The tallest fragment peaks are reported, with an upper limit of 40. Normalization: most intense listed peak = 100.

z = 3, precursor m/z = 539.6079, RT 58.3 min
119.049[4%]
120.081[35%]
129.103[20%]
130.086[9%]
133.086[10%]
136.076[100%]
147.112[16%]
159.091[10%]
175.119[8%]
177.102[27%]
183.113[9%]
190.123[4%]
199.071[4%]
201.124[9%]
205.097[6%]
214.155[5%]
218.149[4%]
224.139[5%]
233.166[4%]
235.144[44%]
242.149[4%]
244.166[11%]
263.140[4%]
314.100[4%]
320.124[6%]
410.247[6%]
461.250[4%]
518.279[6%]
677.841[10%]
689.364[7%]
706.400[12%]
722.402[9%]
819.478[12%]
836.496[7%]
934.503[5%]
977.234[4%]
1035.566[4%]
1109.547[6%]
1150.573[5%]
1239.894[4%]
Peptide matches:
#1 YVGFDTDIGRQFAK (high)
Chemical formula: C74H109N19O22; Error: +1.5 ppm; Intensity explained: 77%; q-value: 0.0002
Explained peaks: 147.11 [y1]; 218.15 [y2]; 183.11 [y3^2]; 706.40 [y6]; 819.48 [y7]; 410.25 [y7^2]; 934.50 [y8]; 1035.57 [y9]; 518.28 [y9^2]; 1150.57 [y10]; 677.84 [y12^2]; 263.14 [b2]; 129.10 [y1-H2O]; 130.09 [y1-NH3]; 201.12 [y2-NH3]; 689.36 [y6-NH3]; 235.14 [a2]; 177.10 [int. GF-CO]; 205.10 [int. GF]; 320.12 [int. GFD]; 120.08 [imm(F)]; 136.08 [imm(Y)]

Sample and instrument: Enzyme used for proteolysis: trypsin. Acquisition: HCD on Q Exactive.